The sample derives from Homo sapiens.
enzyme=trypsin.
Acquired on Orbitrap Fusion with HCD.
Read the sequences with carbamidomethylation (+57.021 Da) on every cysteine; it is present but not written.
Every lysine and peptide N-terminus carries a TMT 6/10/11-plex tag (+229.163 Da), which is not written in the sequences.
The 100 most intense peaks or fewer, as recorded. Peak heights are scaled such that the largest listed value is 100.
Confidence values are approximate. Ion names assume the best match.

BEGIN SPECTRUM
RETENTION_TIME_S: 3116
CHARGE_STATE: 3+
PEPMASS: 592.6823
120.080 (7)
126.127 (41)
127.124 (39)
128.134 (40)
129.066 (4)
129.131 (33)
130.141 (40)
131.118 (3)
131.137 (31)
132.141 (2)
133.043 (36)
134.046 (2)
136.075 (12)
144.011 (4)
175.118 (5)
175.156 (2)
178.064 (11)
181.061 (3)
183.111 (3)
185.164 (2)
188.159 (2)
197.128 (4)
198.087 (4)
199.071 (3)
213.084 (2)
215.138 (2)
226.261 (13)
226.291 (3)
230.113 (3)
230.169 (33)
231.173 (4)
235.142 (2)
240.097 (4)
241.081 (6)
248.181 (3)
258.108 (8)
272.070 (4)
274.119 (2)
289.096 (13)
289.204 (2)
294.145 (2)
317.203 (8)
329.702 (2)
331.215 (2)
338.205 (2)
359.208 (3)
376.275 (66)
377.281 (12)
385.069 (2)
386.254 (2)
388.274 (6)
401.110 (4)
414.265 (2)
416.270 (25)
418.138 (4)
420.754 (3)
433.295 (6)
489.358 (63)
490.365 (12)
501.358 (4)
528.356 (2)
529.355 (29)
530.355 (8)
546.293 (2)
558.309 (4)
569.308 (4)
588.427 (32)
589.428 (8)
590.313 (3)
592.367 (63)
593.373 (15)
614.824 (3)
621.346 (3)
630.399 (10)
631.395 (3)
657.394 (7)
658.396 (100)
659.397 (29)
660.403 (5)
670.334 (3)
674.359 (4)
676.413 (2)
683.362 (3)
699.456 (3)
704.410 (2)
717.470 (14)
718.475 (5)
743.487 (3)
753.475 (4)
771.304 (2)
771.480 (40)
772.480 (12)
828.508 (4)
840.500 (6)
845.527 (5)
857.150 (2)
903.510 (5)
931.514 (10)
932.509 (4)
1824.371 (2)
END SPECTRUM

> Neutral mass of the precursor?
(m/z − 1.00728) × 3 = 1775.025 Da.

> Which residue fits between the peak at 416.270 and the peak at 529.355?
Observed difference: 113.085. Matching residue: leucine or isoleucine (L/I). Residue mass: 113.084.

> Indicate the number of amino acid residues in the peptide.
11 residues long.

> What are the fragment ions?
376.275 -> y1 +K, 489.358 -> y2 +I, 588.427 -> y3 +V, 717.470 -> y4 +E, 845.527 -> y5 +Q, 317.203 -> b1 +S, 416.270 -> b2 +V, 529.355 -> b3 +I, 658.396 -> b4 +E, 771.480 -> b5 +I, 931.514 -> b6 +C, 699.456 -> y4-H2O, 828.508 -> y5-NH3, 414.265 -> y5-H2O^2, 753.475 -> b5-H2O, 289.204 -> a1, 388.274 -> a2, 501.358 -> a3, 630.399 -> a4, 743.487 -> a5, 903.510 -> a6, 230.113 -> int. QE-CO, 240.097 -> int. QE-H2O, 258.108 -> int. QE, 274.119 -> int. IC, 289.096 -> int. CQ, 418.138 -> int. CQE, 133.043 -> immonium C(cam), 230.169 -> intact tag, 126.127 -> tag reporter, 127.124 -> tag reporter, 128.134 -> tag reporter, 129.131 -> tag reporter, 130.141 -> tag reporter, 131.137 -> tag reporter, 132.141 -> tag reporter 13C, 134.046 -> immonium C(cam) 13C, 231.173 -> intact tag 13C, 377.281 -> y1 13C, 490.365 -> y2 13C, 530.355 -> b3 13C, 589.428 -> y3 13C, 659.397 -> b4 13C, 660.403 -> b4 13C2, 718.475 -> y4 13C, 772.480 -> b5 13C, 932.509 -> b6 13C

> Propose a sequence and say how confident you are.
SVIEICQEVIK
Match probability: 99%

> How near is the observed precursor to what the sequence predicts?
Computed m/z 592.6829, giving -1.0 ppm error.

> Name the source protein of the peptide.
POZ-, AT hook-, and zinc finger-containing protein 1 (PATZ1, Q9HBE1), residues 147 to 157.